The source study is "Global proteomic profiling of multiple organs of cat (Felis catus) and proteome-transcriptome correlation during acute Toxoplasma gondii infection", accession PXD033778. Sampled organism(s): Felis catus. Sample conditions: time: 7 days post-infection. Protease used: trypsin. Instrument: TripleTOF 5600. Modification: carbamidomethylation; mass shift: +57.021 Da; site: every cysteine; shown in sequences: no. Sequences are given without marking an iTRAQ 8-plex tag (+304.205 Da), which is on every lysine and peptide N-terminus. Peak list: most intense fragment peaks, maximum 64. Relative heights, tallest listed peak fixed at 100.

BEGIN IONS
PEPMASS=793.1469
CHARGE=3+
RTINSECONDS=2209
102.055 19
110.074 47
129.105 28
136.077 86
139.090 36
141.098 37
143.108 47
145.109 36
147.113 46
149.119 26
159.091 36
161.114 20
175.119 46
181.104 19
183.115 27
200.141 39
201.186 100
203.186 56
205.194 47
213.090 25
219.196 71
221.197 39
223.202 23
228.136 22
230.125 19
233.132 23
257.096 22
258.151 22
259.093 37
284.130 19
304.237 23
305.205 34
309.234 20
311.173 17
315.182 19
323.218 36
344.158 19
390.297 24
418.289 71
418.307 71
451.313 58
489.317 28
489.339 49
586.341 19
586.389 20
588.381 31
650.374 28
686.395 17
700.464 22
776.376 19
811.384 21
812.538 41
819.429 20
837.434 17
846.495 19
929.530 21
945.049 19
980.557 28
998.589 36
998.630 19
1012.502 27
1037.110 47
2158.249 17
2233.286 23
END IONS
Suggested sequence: LAVEETKGELLLQLGR (probable, 90%)
Monoisotopic mass: 2376.4202 Da
Precursor error: -0.5 ppm
Explained intensity: 18%
Cleavages seen: 6 of 15
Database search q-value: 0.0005
Protein match: N-alpha-acetyltransferase 15, NatA auxiliary subunit (NAA15, A0ABI7VRR0)
Organism: Felis catus
Observed mass: 2376.419 Da
Ion assignments:
y1: 175.119
y7: 812.538
y9: 998.589
y14++: 945.049
y15++: 980.557
b1: 418.289
b2: 489.339
b5: 846.495
b6-H2O: 929.530
a1: 390.297
immonium E: 102.055